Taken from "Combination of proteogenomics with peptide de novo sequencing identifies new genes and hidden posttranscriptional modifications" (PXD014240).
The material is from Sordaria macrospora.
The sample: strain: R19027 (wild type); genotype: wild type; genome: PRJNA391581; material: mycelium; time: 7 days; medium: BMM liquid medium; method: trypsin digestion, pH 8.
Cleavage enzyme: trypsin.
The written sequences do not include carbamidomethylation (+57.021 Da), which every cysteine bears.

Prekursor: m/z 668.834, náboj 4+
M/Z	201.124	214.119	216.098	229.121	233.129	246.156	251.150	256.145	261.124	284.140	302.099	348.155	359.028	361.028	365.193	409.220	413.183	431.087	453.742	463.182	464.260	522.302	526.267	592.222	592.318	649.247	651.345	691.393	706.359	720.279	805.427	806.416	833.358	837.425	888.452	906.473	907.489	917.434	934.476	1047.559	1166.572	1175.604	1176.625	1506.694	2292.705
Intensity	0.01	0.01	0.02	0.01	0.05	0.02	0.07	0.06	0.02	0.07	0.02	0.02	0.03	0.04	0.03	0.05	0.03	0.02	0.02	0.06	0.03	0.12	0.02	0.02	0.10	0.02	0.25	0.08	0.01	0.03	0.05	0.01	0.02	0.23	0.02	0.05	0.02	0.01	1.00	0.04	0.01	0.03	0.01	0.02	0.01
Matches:
* LHNVQVNTPYSDEGALPWELYAR (99%)
Modifications: none | Monoisotopic mass: 2671.3031 Da | Matched intensity: 90% | Bonds covered: 15 of 22 | Organism: Sordaria macrospora
Peak assignments:
y7	934.476
y5	651.345
y6	837.425
y4	522.302
b5	592.318
b6	691.393
internal PW	284.140
b2	251.150
internal PYSD	463.182
internal PW-CO	256.145
b7	805.427
internal PY-CO	233.129
b8	906.473
y3	409.220
y8	1047.559
b4	464.260
internal PWE	413.183
b3	365.193
y10	1175.604
b8 2+	453.742
internal PYSDEG	649.247
internal DEG	302.099
internal NT	216.098
y2	246.156
internal PYS	348.155
internal PYSDE	592.222
internal LPWE	526.267
internal PY	261.124
internal NV	214.119